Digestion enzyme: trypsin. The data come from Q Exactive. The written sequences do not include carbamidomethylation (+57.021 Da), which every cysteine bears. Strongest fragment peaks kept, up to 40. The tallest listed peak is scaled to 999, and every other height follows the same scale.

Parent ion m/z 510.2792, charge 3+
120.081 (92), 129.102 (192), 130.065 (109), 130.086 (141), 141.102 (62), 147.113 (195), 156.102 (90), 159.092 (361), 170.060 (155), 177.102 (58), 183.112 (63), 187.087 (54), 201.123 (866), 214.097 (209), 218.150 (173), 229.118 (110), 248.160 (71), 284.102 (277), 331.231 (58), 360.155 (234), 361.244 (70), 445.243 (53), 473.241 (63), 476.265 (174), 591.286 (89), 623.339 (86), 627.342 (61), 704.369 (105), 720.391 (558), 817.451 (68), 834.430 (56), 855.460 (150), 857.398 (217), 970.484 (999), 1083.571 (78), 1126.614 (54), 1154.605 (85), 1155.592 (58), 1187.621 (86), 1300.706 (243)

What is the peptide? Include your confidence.
DILLRDELDDIAK (99%)

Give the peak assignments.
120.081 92 unknown
129.102 192 y1-H2O
130.065 109 unknown
130.086 141 y1-NH3
141.102 62 unknown
147.113 195 y1
156.102 90 unknown
159.092 361 unknown
170.060 155 unknown
177.102 58 unknown
183.112 63 unknown
187.087 54 unknown
201.123 866 a2
214.097 209 unknown
218.150 173 y2
229.118 110 b2
248.160 71 unknown
284.102 277 unknown
331.231 58 y3
360.155 234 unknown
361.244 70 unknown
445.243 53 unknown
473.241 63 unknown
476.265 174 b8-NH3 2+
591.286 89 b10-NH3 2+
623.339 86 unknown
627.342 61 unknown
704.369 105 unknown
720.391 558 unknown
817.451 68 unknown
834.430 56 unknown
855.460 150 b7
857.398 217 unknown
970.484 999 unknown
1083.571 78 b9
1126.614 54 unknown
1154.605 85 unknown
1155.592 58 unknown
1187.621 86 y10
1300.706 243 y11
Likely also present: WNPFDLTK/2 at m/z 510.76, with y2 248.16, y3 361.24, y5 623.34, y6 720.39, y7 834.43